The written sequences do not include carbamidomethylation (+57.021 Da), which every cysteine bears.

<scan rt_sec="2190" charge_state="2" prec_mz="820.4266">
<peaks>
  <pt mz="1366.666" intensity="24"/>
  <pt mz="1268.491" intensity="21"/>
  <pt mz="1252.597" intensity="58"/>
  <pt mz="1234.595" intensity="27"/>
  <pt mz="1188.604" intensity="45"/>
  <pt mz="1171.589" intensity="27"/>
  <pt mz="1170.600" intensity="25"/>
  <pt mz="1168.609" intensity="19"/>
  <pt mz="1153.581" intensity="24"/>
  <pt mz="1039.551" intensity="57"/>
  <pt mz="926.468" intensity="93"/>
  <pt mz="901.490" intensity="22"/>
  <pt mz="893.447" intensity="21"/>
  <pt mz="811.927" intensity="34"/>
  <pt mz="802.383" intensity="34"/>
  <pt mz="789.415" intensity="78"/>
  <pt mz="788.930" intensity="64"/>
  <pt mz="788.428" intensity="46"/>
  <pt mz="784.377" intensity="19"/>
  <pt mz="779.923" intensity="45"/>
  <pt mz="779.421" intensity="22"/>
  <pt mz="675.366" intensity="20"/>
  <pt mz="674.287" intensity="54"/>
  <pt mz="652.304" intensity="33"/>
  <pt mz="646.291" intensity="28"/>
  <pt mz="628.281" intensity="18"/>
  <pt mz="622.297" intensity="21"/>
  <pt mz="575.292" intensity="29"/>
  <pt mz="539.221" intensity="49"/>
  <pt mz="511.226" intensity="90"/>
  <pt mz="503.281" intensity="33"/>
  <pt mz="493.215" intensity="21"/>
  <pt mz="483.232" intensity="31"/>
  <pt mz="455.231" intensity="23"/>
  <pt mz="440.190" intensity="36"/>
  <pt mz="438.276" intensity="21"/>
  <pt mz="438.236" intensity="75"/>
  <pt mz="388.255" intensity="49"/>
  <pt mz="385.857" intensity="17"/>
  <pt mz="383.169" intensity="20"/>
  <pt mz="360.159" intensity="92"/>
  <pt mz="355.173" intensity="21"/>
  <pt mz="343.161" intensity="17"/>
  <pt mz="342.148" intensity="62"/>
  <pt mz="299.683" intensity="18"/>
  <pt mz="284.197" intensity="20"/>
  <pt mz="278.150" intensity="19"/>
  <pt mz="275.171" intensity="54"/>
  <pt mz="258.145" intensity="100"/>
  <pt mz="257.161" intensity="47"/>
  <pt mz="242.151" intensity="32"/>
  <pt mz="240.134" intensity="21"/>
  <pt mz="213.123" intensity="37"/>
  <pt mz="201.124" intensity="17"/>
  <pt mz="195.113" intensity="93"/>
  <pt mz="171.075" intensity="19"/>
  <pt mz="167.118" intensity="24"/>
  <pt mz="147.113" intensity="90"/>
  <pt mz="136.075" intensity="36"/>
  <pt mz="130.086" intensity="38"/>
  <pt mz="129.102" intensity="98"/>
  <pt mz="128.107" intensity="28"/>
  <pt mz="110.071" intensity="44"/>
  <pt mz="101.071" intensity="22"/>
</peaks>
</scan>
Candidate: (+42.01)-IGM(+15.99)LQLHNTADIQK, 80%
Observed mass: 1638.839 Da
Assignments:
- 101.071: Imm-Q
- 110.071: Imm-H
- 128.107: a1
- 129.102: y1-18
- 130.086: y1-17
- 147.113: y1
- 195.113: b2-18
- 213.123: b2
- 242.151: int LQ
- 257.161: y2-18
- 258.145: y2-17
- 275.171: y2
- 342.148: b3-18
- 360.159: b3
- 388.255: y3
- 455.231: b4-18
- 503.281: y4
- 675.366: y6
- 788.428: prec-64^2+
- 788.930: prec-64^2+ iso1
- 789.415: y7
- 901.490: b8-64
- 926.468: y8
- 1039.551: y9
- 1188.604: b11-64
- 1234.595: b11-18
- 1252.597: b11

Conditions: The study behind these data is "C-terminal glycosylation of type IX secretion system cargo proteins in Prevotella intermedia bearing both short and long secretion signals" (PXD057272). Source species: Prevotella intermedia ATCC 25611 = DSM 20706. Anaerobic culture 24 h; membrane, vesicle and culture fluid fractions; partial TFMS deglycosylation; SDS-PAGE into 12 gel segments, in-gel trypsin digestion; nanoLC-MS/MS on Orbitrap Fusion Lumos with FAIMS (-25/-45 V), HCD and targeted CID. The sample: strain: ATCC 25611; medium: brain-heart infusion and tryptic soy broth with hemin, vitamin K and cysteine; time: 24 h growth. Enzyme: trypsin. The mass spectrometer used for acquisition was Orbitrap Fusion Lumos.